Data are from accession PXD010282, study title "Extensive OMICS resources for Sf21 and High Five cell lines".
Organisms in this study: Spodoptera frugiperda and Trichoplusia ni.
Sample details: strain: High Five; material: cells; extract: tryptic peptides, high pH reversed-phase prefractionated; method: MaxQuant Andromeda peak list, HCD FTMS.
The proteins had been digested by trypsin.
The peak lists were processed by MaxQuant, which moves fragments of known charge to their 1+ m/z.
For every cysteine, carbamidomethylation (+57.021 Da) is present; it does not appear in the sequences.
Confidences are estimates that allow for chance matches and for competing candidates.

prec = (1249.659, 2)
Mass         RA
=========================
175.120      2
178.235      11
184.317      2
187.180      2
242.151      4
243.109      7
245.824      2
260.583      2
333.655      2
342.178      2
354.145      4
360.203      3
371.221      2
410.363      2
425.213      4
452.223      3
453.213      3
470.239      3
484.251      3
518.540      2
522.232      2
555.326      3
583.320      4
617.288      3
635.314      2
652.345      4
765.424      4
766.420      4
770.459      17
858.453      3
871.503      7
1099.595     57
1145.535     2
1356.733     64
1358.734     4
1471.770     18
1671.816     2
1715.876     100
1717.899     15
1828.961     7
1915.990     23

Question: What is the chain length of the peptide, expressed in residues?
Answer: 23 amino acid residues.

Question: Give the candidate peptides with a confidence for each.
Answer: LQQNVSLPFN(+0.98)GSIPMTPSLIGQR
Match probability: 0.99
Lower-ranked matches: none

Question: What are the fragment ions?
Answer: 175.120 = y1; 242.151 = b2; 243.109 = internal QN; 342.178 = internal QNV; 360.203 = y3; 470.239 = internal QQNV; 484.251 = b4; 555.326 = a5; 583.320 = b5; 652.345 = b6-H2O; 765.424 = b7-H2O; 766.420 = b7-NH3; 770.459 = y7; 858.453 = y16++; 871.503 = y8; 1099.595 = y10; 1356.733 = y13; 1471.770 = y14; 1715.876 = y16; 1828.961 = y17; 1915.990 = y18

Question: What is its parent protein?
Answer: Maternal protein tudor-like isoform X1 (LOC113498000, A0A7E5VZE7, Trichoplusia ni), residues 251 to 273.

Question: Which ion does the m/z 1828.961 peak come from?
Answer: m/z 1828.961 is assigned as y17, that is, the last 17 residues (LPFNGSIPMTPSLIGQR), charge 1+.